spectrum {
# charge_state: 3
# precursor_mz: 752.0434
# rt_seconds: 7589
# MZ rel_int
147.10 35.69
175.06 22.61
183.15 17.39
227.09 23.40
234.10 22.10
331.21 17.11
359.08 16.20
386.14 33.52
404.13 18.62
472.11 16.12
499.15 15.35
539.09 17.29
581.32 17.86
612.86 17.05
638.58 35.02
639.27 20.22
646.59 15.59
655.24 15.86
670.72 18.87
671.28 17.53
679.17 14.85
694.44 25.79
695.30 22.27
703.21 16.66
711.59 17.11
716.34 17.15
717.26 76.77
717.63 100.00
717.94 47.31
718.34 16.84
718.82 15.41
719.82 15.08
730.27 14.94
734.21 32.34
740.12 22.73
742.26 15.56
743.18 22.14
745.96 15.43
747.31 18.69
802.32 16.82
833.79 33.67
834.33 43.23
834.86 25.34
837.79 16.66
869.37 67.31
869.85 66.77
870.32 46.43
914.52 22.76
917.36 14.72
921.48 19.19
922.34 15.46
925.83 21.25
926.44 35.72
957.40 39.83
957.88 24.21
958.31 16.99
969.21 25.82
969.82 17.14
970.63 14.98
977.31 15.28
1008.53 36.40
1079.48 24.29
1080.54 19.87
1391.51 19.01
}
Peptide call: DSNSLAYYNM(ox)ASGAVIHLALK
Match probability: 99%
Other contenders: none found
Modifications: oxidation on M10; Chemical formula: C99H156N26O32S; Mass error: -0.7 ppm; Cleavages seen: 12 of 20; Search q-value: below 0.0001; Residues whose order the peaks leave open: D1-N3, N9-M10, G13-V15, H17-L18, A19-L20
Ion assignments:
- 147.10: y_1+
- 175.06: a_2+
- 331.21: y_3+
- 386.14: b_4-H2O+
- 404.13: b_4+
- 499.15: b_5-H2O+
- 581.32: y_5+
- 670.72: y_13++
- 694.44: y_6+
- 734.21: b_7-NH3+
- 834.33: y_15++
- 837.79: b_16++
- 869.37: y_16++
- 914.52: b_8+
- 921.48: y_9+
- 926.44: y_17++
- 969.82: y_18++
- 1008.53: y_10+
- 1079.48: y_11+
- 1080.54: y_11+ isotope

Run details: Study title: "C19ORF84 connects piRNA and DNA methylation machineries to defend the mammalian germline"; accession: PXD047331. This one is from Mus musculus. enzyme=trypsin. Spectra were recorded on Orbitrap Fusion Lumos using HCD fragmentation. Low-resolution MS/MS; allow 0.5 m/z on fragment masses.